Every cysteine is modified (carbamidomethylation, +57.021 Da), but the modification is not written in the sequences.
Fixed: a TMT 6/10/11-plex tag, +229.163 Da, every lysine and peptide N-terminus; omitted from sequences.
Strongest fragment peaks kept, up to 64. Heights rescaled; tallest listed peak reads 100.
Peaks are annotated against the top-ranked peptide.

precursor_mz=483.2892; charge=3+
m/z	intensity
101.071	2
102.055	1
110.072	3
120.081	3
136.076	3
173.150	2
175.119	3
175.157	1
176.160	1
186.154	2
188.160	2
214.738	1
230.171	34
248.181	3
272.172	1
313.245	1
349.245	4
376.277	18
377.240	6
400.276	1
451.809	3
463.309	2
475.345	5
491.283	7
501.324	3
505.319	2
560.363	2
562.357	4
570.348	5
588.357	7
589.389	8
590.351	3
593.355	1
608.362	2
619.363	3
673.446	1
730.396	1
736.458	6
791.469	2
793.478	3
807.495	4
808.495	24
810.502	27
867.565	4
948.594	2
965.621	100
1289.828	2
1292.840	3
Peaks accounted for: 101.071 -> imm(Q); 102.055 -> imm(E); 230.171 -> intact tag; 376.277 -> y1; 400.276 -> b2; 501.324 -> b3; 505.319 -> y2; 560.363 -> a4; 570.348 -> b4-H2O; 588.357 -> b4; 619.363 -> y3; 730.396 -> y4-NH3
Leading candidate: GLTSIQNEK
Estimated confidence: 0.90
PTMs: only the fixed ones
Intensity explained: 24%
Bond coverage: 6 of 8
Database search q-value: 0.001
Taxon: Homo sapiens
Neutral mass: 1446.846 Da

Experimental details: Biological source: Homo sapiens. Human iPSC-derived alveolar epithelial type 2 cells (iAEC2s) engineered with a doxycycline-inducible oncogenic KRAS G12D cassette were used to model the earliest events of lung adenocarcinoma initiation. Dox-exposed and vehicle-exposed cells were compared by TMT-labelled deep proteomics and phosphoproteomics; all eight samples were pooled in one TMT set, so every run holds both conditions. Experimental condition: strain: iPSC line with NKX2-1 GFP and SFTPC tdTomato reporters; material: iPSC-derived alveolar epithelial type 2 cells; genotype: doxycycline-inducible KRAS G12D in AAVS1; extract: whole proteome; tmt mix: doxycycline vs vehicle. The enzyme used for digestion was trypsin. Instrument = Q Exactive HF-X. Processing: isotope clusters collapsed and converted to charge 1; other peaks left as measured.